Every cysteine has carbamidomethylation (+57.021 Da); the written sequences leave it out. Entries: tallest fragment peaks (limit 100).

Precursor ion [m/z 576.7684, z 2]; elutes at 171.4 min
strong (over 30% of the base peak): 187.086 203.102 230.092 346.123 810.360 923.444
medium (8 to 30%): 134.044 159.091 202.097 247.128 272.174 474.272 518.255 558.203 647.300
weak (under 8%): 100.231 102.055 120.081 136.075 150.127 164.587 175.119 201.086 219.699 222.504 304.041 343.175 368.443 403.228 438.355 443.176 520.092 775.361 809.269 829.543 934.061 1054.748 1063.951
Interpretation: [Carbamyl]-WIYEDVER - 99%
Molecular formula: C52H73N13O17
Precursor error: -2.2 ppm
Share of listed intensity explained: 51%
Source protein: Calumenin (CALU, O43852)
Organism: Homo sapiens
Observed mass: 1151.522 Da
Residues whose order the peaks leave open: V6-E7
Labelled peaks:
y6	810.36
b1	230.09
y7	923.44
a1	202.10
W immonium	159.09
y5	647.30
y4	518.26
b2	343.18
E immonium	102.06
y1	175.12
y3	403.23
Y immonium	136.08

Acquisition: This sample is of Homo sapiens origin. Experimental condition: material: cells; strain: 143B.TK- and its rho0 derivative (mixed); method: SILAC labelling, Q Exactive; silac mix: rho0 cells versus parental 143B.TK- cells; fraction: pH 3. Cleaved with trypsin. Fragmentation mode: HCD.